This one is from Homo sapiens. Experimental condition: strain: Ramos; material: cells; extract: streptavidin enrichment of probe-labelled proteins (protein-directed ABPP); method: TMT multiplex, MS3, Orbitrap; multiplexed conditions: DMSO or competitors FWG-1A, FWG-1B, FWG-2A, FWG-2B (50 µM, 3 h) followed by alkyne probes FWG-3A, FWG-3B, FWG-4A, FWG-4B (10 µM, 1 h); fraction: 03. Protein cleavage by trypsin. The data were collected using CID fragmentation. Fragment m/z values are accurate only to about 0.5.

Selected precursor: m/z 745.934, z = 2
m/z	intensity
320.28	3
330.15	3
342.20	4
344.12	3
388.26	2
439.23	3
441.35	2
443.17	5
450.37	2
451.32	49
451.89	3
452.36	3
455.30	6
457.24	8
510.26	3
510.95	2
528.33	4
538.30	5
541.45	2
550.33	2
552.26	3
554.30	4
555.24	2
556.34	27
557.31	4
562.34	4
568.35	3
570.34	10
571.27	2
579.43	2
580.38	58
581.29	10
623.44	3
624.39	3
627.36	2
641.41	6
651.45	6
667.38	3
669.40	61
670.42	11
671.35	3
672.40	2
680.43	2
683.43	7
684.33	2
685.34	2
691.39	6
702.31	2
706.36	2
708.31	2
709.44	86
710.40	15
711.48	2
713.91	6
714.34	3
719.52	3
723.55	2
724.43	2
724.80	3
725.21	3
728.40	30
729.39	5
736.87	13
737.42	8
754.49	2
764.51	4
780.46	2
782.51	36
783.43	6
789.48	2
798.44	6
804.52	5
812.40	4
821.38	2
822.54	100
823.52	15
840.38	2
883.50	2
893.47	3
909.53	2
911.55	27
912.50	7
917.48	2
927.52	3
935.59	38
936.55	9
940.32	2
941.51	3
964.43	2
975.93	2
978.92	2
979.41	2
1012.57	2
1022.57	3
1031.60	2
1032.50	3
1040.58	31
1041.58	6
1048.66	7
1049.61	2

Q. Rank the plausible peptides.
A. VDDLLIIEEK(+304.21) (confidence 0.99)

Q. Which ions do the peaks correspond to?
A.
451.32 → y1
580.38 → y2
709.44 → y3
822.54 → y4
935.59 → y5
1048.66 → y6
330.15 → b3
443.17 → b4
556.34 → b5
669.40 → b6
782.51 → b7
911.55 → b8
1040.58 → b9
562.34 → y2-H2O
691.39 → y3-H2O
804.52 → y4-H2O
1031.60 → y6-NH3
538.30 → b5-H2O
651.45 → b6-H2O
764.51 → b7-H2O
893.47 → b8-H2O
1022.57 → b9-H2O
528.33 → a5
736.87 → prec-H2O 2+
557.31 → b5 iso1
581.29 → y2 iso1
670.42 → b6 iso1
710.40 → y3 iso1
783.43 → b7 iso1
823.52 → y4 iso1
912.50 → b8 iso1
936.55 → y5 iso1
1041.58 → b9 iso1
1049.61 → y6 iso1

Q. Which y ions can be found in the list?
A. y1, y2, y3, y4, y5 and y6.

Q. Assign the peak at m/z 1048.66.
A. m/z 1048.66, ion y6, the last 6 residues (LIIEEK), charge 1+.

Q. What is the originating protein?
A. Cytoplasmic dynein 1 heavy chain 1 (DYNC1H1, Q14204), residues 847 to 856.

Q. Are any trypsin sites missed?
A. No missed sites.